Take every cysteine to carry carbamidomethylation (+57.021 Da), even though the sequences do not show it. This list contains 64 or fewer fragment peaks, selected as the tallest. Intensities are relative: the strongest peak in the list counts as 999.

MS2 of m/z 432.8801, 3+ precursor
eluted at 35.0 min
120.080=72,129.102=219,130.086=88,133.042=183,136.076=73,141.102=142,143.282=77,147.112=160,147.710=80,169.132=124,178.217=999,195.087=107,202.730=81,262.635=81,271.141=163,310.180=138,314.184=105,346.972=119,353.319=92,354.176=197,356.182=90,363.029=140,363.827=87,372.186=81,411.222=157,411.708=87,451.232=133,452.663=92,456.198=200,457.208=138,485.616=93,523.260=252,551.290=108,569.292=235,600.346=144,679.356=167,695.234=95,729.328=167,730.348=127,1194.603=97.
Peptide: EK[GG]PVCGTTYK, firm, 99%
Modified residues: a diglycine remnant of ubiquitin on K2
Chemical formula: C55H89N15O19S
Share of listed intensity explained: 32%
Bonds covered: 6 of 9
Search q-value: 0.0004
Protein's organism: Homo sapiens
Neutral mass: 1295.618 Da
Identified fragments:
mz,ion
147.112,y1 +K
310.180,y2 +Y
411.222,y3 +T
569.292,y5 +GT
729.328,y6 +C
372.186,b2 +EK[GG]
129.102,y1-H2O
130.086,y1-NH3
354.176,b2-H2O
451.232,b3-H2O
551.290,b4-NH3
133.042,immonium C(cam)
136.076,immonium Y

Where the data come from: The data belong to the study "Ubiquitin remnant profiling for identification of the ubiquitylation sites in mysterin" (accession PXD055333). This sample is of Homo sapiens origin. The protein sample was treated with trypsin for digestion. MS instrument: Orbitrap Fusion Lumos | fragmentation: HCD.